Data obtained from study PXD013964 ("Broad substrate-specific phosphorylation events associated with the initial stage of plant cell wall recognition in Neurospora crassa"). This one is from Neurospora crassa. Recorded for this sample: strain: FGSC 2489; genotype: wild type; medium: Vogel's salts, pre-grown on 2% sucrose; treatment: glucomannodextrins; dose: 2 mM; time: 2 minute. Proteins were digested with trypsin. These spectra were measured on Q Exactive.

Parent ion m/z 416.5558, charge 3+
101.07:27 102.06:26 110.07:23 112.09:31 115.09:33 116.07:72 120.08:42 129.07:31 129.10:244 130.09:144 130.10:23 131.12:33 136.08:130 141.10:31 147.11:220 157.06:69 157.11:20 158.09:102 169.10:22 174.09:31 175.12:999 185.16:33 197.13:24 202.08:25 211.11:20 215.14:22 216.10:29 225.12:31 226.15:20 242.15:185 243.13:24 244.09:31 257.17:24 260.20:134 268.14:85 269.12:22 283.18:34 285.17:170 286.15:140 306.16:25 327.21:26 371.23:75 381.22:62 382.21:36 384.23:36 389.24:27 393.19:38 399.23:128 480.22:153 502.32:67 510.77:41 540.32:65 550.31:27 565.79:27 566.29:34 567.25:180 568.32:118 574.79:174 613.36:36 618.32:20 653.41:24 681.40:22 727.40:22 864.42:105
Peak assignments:
mz,ion
175.12,y1 +R
306.16,y2 +M
393.19,y3 +S
480.22,y4 +S
567.25,y5 +S
864.42,y8 +PSL
510.77,y9++ +R
574.79,y10++ +Q
384.23,b3 +VQR
568.32,b5 +PS
681.40,b6 +L
157.11,y1-H2O
158.09,y1-NH3
565.79,y10-H2O++
566.29,y10-NH3++
211.11,b2-NH3
550.31,b5-H2O
540.32,a5
653.41,a6
257.17,internal QR-CO
285.17,internal QR
101.07,Q immonium
112.09,R-NH3 immonium
Top candidate: VQRPSLSSSMR - 99%
Chemical formula: C50H90N18O17S
Theoretical neutral mass: 1246.6452 Da
Precursor error: +0.3 ppm
Bonds covered: 9 of 10
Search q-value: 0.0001
Protein match: phosphoserine phosphatase (NCU02004, Q7SFM8)
Residues: 10-20
Species: Neurospora crassa